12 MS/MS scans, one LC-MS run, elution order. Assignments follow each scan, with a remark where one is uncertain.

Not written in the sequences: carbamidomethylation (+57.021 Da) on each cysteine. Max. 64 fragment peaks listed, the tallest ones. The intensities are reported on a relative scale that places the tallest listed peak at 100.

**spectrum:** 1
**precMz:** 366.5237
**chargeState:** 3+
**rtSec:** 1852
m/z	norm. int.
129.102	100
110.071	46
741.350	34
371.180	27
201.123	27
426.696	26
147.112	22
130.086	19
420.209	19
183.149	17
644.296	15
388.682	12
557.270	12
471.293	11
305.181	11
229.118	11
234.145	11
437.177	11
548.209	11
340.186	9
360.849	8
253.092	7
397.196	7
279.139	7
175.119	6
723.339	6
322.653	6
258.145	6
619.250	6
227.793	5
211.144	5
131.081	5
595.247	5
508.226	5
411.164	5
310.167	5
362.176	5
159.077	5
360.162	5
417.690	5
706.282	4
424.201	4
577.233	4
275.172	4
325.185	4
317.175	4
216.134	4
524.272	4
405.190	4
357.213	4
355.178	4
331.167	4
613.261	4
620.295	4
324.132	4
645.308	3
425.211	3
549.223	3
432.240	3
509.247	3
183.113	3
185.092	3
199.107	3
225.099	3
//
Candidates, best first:
1. KVEPSHDASK	confident
Formula: C46H76N14O17
Termini: one end was not made by the enzyme
Order not fixed by the main ion series: K1-E3
What each peak is:
147.112 → y1
234.145 → y2
305.181 → y3
420.209 → y4
557.270 → y5
279.139 → y5^2+
644.296 → y6
322.653 → y6^2+
741.350 → y7
371.180 → y7^2+
357.213 → b3
397.196 → b7^2+
129.102 → y1-H2O
130.086 → y1-NH3
216.134 → y2-H2O
723.339 → y7-H2O
362.176 → y7-H2O^2+
426.696 → y8-H2O^2+
211.144 → b2-NH3
340.186 → b3-NH3
524.272 → b5-NH3
331.167 → b6-NH3^2+
388.682 → b7-NH3^2+
424.201 → b8-NH3^2+
360.849 → p-NH3^3+
131.081 → int(AS-CO)
159.077 → int(AS)
185.092 → int(PS)
201.123 → int(VE-CO)
225.099 → int(SH)
229.118 → int(VE)
253.092 → int(HD)
324.132 → int(HDA)
411.164 → int(SHDA)
437.177 → int(PSHD)
595.247 → int(PSHDAS)
110.071 → H immonium

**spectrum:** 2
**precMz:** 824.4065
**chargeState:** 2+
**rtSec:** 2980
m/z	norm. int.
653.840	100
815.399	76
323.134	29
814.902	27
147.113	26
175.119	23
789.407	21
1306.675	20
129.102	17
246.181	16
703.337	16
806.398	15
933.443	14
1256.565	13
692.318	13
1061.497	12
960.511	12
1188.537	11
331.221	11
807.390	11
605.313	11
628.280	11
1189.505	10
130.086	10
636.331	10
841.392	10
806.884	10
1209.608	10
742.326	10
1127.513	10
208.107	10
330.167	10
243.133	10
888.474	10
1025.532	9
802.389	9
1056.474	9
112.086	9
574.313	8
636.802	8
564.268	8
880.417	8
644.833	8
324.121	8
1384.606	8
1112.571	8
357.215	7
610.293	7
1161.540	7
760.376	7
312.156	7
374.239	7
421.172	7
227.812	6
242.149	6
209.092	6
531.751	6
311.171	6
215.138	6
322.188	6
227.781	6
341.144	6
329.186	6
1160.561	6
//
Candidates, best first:
1. QPDPPSHVSQAEQVK selected as M+1	confident
Formula: C70H111N21O25
Order not fixed by the main ion series: Q1-D3, S9-Q10, A11-E12
What each peak is:
147.113 → y1
246.181 → y2
374.239 → y3
574.313 → y5
789.407 → y7
888.474 → y8
1025.532 → y9
1112.571 → y10
1209.608 → y11
605.313 → y11^2+
1306.675 → y12
653.840 → y12^2+
341.144 → b3
129.102 → y1-H2O
130.086 → y1-NH3
357.215 → y3-NH3
644.833 → y12-H2O^2+
208.107 → b2-H2O
209.092 → b2-NH3
323.134 → b3-H2O
324.121 → b3-NH3
421.172 → b4-NH3
1056.474 → b10-NH3
1127.513 → b11-NH3
1256.565 → b12-NH3
628.280 → b12-H2O^2+
1384.606 → b13-NH3
692.318 → b13-H2O^2+
814.902 → p-H2O^2+
815.399 → p-NH3^2+

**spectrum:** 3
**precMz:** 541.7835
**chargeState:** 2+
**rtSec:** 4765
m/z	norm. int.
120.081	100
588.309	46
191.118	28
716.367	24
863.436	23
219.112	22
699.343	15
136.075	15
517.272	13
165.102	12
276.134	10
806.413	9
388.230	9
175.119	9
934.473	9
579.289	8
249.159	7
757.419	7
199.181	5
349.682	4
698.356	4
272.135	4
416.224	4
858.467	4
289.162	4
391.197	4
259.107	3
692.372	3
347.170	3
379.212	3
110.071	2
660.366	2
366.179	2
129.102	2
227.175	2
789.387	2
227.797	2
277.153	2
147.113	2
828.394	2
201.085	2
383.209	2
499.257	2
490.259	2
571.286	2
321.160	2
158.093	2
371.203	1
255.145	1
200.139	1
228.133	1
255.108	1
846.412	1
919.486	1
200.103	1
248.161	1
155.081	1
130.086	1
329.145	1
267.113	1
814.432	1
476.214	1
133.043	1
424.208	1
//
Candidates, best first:
1. YLNLYGSPR	probable
Formula: C50H75N13O14
Termini: one end was not made by the enzyme
Order not fixed by the main ion series: G6-P8
What each peak is:
175.119 → y1
416.224 → y4
579.289 → y5
692.372 → y6
806.413 → y7
919.486 → y8
277.153 → b2
391.197 → b3
158.093 → y1-NH3
255.145 → y2-NH3
200.103 → y4-NH3^2+
789.387 → y7-NH3
249.159 → a2
136.075 → Y immonium

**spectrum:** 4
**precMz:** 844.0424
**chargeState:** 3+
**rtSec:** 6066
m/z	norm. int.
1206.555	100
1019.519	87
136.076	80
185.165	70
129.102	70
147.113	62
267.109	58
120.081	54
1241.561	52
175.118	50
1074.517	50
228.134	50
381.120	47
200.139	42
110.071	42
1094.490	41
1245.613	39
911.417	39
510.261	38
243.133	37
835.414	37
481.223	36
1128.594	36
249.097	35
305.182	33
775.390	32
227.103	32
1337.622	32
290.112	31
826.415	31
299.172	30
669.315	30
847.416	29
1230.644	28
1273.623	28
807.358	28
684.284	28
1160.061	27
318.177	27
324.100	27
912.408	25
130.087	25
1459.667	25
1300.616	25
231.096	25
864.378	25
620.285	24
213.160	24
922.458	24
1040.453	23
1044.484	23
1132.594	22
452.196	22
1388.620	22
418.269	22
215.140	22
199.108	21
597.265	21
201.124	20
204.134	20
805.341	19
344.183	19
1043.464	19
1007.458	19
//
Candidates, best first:
1. MEGGSTEIGAQMPSLEGGLSTSDM[Oxidation]K selected as M+1	probable
Formula: C101H169N27O42S3
Order not fixed by the main ion series: M1-I8, G9-M12, P13-L15, G17-L19, S20-M24
What each peak is:
147.113 → y1
684.284 → y6
911.417 → y9
1040.453 → y10
1337.622 → y13
669.315 → y13^2+
805.341 → b8
129.102 → y1-H2O
130.087 → y1-NH3
620.285 → y6-CH4SO
847.416 → y9-CH4SO
1273.623 → y13-CH4SO
290.112 → a3

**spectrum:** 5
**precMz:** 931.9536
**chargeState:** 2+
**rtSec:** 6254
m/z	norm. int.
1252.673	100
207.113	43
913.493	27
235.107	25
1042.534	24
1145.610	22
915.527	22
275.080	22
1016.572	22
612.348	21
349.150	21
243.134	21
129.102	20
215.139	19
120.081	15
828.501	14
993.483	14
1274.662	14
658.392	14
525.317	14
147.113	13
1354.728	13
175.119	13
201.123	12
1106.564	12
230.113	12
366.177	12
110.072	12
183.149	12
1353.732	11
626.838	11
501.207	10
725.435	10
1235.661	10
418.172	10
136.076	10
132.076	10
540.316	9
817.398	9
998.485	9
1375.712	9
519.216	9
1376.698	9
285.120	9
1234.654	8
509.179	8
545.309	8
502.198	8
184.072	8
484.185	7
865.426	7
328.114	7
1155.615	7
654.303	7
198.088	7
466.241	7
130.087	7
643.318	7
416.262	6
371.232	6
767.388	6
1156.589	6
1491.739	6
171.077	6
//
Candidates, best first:
1. LEEDTEETSGLLEQLR selected as M+1	confident
Formula: C77H128N20O33
Order not fixed by the main ion series: L1-E2, E3-D4, G10-L11, Q14-L15
What each peak is:
175.119 → y1
416.262 → y3
545.309 → y4
658.392 → y5
828.501 → y7
915.527 → y8
1016.572 → y9
1145.610 → y10
1274.662 → y11
1375.712 → y12
243.134 → b2
215.139 → a2
371.232 → int(SGLL)

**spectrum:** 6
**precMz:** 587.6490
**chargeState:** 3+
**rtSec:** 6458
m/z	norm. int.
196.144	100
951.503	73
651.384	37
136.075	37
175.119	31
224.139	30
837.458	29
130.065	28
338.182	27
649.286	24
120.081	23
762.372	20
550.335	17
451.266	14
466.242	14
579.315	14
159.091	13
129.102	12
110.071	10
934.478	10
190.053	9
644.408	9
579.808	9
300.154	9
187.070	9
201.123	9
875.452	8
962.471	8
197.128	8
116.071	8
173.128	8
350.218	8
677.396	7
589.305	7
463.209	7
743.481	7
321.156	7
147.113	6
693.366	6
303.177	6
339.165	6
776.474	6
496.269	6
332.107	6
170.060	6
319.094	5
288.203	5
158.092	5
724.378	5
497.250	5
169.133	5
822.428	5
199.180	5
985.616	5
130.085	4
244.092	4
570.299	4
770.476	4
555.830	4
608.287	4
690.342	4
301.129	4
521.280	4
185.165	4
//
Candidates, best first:
1. IVHIVDVYENLYAGR	probable
Formula: C81H125N21O23
Termini: one end was not made by the enzyme
Order not fixed by the main ion series: I1-H3, I4-D6, Y8-E9, A13-G14
What each peak is:
175.119 → y1
303.177 → y3
466.242 → y4
579.315 → y5
693.366 → y6
350.218 → b3
677.396 → b6
776.474 → b7
158.092 → y1-NH3
185.165 → a2
110.071 → H immonium
136.075 → Y immonium

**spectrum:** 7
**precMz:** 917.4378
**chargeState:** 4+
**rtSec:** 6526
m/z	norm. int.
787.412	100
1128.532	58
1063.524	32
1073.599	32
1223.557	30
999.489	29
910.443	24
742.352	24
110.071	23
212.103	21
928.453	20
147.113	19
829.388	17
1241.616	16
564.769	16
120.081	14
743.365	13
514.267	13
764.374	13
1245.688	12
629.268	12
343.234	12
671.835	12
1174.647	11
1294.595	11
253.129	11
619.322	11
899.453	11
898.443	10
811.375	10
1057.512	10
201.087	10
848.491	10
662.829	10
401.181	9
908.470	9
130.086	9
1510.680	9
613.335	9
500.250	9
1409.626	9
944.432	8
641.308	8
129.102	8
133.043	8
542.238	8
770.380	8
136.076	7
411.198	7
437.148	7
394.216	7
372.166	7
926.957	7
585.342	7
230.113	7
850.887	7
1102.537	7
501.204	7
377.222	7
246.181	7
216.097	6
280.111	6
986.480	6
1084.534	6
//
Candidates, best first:
1. ASAMSSQLHSLTHFSDISALTGGTAHLDEDQNPVK selected as M+1	probable
2. ASAMSSQ[Deamidated]LHSLTHFSDISALTGGTAHLDEDQNPVK	unlikely
Formula: C155H245N45O56S
Order not fixed by the main ion series: A1-A3, S5-F14, S15-D16, S18-H26, D28-D30, Q31-N32
What each peak is (first sequence):
147.113 → y1
246.181 → y2
343.234 → y3
585.342 → y5
944.432 → y8
1057.512 → y9
926.957 → y18^2+
1084.534 → y21^2+
1102.537 → y31^3+
230.113 → b3
850.887 → b16^2+
129.102 → y1-H2O
130.086 → y1-NH3
212.103 → b3-H2O
110.071 → H immonium
120.081 → F immonium

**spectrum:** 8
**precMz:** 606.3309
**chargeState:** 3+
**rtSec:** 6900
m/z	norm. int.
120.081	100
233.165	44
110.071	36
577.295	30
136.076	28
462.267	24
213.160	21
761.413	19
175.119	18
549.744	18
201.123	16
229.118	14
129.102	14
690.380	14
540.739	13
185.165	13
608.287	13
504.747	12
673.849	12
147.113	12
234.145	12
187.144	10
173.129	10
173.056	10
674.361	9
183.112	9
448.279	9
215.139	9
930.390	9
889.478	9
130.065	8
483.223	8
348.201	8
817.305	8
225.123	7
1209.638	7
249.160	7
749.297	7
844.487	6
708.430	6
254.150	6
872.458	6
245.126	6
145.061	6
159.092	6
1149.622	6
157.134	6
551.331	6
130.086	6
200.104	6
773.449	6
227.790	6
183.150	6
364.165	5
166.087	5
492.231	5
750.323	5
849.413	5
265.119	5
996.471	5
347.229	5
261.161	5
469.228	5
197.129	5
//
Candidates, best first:
1. FIPLHAEDSVFLTISK	probable
Formula: C86H133N19O24
Termini: one end was not made by the enzyme
Order not fixed by the main ion series: F1-I2, P3-L4, A6-V10, F11-L12
What each peak is:
147.113 → y1
234.145 → y2
347.229 → y3
448.279 → y4
708.430 → y6
1209.638 → y11
673.849 → y12^2+
261.161 → b2
129.102 → y1-H2O
130.086 → y1-NH3
233.165 → a2
348.201 → int(PLH)
110.071 → H immonium
120.081 → F immonium

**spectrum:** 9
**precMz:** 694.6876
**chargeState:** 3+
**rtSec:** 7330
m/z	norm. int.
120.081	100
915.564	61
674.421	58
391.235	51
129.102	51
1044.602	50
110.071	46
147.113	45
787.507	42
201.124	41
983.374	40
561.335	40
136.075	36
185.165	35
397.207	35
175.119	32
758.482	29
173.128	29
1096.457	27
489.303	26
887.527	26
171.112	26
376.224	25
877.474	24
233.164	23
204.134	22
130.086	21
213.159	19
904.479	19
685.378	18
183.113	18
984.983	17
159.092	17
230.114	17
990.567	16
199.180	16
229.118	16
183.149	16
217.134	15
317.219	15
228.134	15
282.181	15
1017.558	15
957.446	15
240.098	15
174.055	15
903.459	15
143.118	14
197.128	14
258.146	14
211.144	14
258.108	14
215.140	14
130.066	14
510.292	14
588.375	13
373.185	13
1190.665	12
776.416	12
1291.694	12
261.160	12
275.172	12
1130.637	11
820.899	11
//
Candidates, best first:
1. LGGTIDDCELVEGLVLTQK plus a sodium ion in place of a proton (+21.982 Da), site not determined	probable
What each peak is:
147.113 → y1
275.172 → y2
376.224 → y3
489.303 → y4
588.375 → y5
758.482 → y7
887.527 → y8
820.899 → y14^2+
984.983 → y18^2+
171.112 → b2
228.134 → b3
983.374 → b9
1096.457 → b10
129.102 → y1-H2O
130.086 → y1-NH3
258.146 → y2-NH3
143.118 → a2

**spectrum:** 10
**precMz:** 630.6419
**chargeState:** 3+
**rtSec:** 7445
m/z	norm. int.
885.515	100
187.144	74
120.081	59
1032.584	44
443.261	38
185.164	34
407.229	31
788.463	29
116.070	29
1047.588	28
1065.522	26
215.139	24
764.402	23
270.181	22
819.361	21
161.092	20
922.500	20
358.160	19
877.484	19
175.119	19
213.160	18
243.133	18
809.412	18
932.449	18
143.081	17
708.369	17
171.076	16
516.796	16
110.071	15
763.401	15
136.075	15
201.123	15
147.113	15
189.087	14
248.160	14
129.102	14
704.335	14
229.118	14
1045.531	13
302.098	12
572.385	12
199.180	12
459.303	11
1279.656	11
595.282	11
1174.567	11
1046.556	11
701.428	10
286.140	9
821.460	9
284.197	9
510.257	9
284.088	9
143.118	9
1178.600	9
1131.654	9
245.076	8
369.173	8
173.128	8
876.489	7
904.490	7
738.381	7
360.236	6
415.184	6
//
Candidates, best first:
1. STEGDILELIDGHFDTK	confident
Formula: C82H128N20O31
Termini: one end was not made by the enzyme
Order not fixed by the main ion series: S1-T2, E3-L7, G12-H13, F14-D15
What each peak is:
147.113 → y1
248.160 → y2
510.257 → y4
704.335 → y6
819.361 → y7
932.449 → y8
1045.531 → y9
1174.567 → y10
189.087 → b2
129.102 → y1-H2O
116.070 → y2-NH3^2+
171.076 → b2-H2O
161.092 → a2
284.088 → int(EGD-H2O)
286.140 → int(GDI)
302.098 → int(EGD)
415.184 → int(EGDI)
110.071 → H immonium
120.081 → F immonium

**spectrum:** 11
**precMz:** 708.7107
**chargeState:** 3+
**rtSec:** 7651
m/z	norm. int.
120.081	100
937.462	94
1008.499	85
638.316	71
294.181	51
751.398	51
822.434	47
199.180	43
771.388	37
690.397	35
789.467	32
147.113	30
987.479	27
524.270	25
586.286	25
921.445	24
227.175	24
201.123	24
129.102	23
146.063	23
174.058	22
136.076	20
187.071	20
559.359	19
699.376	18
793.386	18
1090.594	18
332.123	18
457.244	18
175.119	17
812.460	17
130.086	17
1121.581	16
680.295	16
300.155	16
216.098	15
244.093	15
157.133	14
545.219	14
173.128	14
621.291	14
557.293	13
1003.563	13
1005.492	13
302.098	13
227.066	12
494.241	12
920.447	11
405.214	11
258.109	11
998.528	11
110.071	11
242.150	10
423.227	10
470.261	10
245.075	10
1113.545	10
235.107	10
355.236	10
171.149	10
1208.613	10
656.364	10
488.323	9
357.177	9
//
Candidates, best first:
1. VQ[Deamidated]HQDALQISDVVMASLLR	possible
2. VQHQ[Deamidated]DALQISDVVMASLLR	possible
What each peak is (first sequence):
175.119 → y1
488.323 → y4
559.359 → y5
690.397 → y6
789.467 → y7
1003.563 → y9
1090.594 → y10
494.241 → b4
680.295 → b6
793.386 → b7
921.445 → b8
201.123 → a2
110.071 → H immonium

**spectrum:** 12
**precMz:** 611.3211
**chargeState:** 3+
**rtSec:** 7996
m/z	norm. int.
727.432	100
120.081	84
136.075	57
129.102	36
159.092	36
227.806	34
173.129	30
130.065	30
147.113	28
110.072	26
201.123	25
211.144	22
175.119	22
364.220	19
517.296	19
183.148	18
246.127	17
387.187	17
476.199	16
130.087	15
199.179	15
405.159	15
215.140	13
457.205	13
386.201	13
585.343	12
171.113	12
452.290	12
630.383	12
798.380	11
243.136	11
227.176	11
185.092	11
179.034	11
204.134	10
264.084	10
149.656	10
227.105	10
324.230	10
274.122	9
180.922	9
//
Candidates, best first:
1. CLMAWESIIPLLQEK selected as M+1	confident
Formula: C83H135N19O23S2
Order not fixed by the main ion series: C1-L2, E6-I9, L12-E14
What each peak is:
147.113 → y1
517.296 → y4
630.383 → y5
727.432 → y6
364.220 → y6^2+
585.343 → y10^2+
274.122 → b2
405.159 → b3
476.199 → b4
129.102 → y1-H2O
130.087 → y1-NH3
386.201 → y3-H2O
387.187 → y3-NH3
246.127 → a2
324.230 → int(IIP)
452.290 → int(PLLQ)
159.092 → W immonium

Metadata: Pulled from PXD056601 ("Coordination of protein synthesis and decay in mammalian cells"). This one is from Mus musculus. The study asks how changes in global protein synthesis rates alter protein degradation and dilution rates in mammalian cells. It combines live-cell imaging and modelling with label-free proteomics of mouse fibroblasts (NIH/3T3) and mouse embryonic stem cells (CGR8) treated with cycloheximide or DMSO vehicle. The proteins were cleaved with trypsin. The measurements used Orbitrap Exploris 480 as the mass spectrometer and HCD for fragmentation.